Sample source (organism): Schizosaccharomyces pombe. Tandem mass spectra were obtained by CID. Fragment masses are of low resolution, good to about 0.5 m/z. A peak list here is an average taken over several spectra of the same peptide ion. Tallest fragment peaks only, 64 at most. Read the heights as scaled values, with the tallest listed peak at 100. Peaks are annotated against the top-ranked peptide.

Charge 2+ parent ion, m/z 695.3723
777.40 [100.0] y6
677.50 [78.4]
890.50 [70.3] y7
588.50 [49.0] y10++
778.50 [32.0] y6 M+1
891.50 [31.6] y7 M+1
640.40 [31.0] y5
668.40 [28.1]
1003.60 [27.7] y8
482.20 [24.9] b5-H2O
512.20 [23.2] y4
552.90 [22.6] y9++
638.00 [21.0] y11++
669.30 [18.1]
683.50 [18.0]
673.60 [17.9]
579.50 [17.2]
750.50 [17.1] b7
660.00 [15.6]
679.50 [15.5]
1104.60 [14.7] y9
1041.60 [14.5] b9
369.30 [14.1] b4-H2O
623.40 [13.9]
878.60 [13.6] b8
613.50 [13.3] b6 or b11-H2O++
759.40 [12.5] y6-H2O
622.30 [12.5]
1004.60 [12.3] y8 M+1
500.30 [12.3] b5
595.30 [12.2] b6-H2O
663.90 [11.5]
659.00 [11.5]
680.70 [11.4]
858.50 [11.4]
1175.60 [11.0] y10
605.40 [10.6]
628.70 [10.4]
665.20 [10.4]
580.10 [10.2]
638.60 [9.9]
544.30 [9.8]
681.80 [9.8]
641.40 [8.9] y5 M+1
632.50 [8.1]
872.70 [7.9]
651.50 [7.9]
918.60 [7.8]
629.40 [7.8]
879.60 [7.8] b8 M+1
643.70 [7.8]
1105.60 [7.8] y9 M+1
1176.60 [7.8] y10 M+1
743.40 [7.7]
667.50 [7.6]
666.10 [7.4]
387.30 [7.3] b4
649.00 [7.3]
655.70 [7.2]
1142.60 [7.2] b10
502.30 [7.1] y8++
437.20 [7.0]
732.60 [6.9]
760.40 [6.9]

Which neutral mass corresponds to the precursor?
It is 1388.730 Da, since (m/z − 1.00728) × 2 gives that value.

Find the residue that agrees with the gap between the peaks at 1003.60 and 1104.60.
That is a gap of 101.00, so it matches threonine (T) (residue mass 101.05).

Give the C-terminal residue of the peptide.
K, lysine.

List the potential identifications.
1. DVATLIHQYTTK (prob. 99%)

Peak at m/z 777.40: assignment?
It is y6 at m/z 777.40: the last 6 residues (HQYTTK), charge 1+.

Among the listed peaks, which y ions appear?
y4, y5, y6, y7, y8, y9, y10 and y11.

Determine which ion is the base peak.
The ion at m/z 777.40 is y6, corresponding to the last 6 residues (HQYTTK), charge 1+.

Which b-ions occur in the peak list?
b4, b5, b7, b8, b9 and b10.